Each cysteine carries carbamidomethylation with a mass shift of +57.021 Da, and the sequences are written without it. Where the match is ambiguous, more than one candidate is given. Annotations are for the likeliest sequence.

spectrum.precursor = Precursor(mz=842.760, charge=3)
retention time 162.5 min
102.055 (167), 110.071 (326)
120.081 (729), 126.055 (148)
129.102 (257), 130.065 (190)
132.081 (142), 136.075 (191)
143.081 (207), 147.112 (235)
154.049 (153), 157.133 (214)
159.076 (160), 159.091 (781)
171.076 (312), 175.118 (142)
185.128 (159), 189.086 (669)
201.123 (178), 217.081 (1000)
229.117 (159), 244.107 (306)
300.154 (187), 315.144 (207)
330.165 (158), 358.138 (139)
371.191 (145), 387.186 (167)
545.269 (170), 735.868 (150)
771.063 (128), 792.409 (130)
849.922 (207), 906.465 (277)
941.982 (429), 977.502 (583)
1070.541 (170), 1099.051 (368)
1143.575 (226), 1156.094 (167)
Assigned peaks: 147.112 -> y1 +K, 1143.575 -> y10, 735.868 -> y14(2+), 792.409 -> y15(2+) +I, 849.922 -> y16(2+) +D, 906.465 -> y17(2+) +L, 941.982 -> y18(2+) +A, 977.502 -> y19(2+) +A, 1070.541 -> y20(2+) +W, 1099.051 -> y21(2+) +G, 217.081 -> b2 +SE, 330.165 -> b3 +L, 387.186 -> b4 +G, 129.102 -> y1-H2O, 189.086 -> a2, 143.081 -> internal AA, 157.133 -> internal AL-CO, 185.128 -> internal AL, 201.123 -> internal LD-CO, 229.117 -> internal LD, 244.107 -> internal GW, 300.154 -> internal ELG, 315.144 -> internal GWA, 371.191 -> internal AALD, 102.055 -> imm E, 110.071 -> imm H, 136.075 -> imm Y, 159.091 -> imm W
Proposed sequence: SELGWAALDIGGVNPDHNGVYTLK 90%
Modified residues: none
Chemical formula: C113H172N30O36
Intensity explained: 76%
Cleavages seen: 11 of 23
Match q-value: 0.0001
Protein match: Prion-like-, putative (Bma-ketn-1, A0A4E9FQM8)
Residues: 2913-2936
Species: Brugia malayi
Precursor neutral mass: 2525.258 Da

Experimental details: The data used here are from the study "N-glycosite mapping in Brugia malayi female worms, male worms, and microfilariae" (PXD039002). Sample origin: Brugia malayi. Sample details: material: whole worms; time: adult male; treatment: PNGase F deglycosylation in 18O water; extract: total tryptic peptides (no enrichment). The digest was prepared with trypsin. MS/MS acquired on Q Exactive.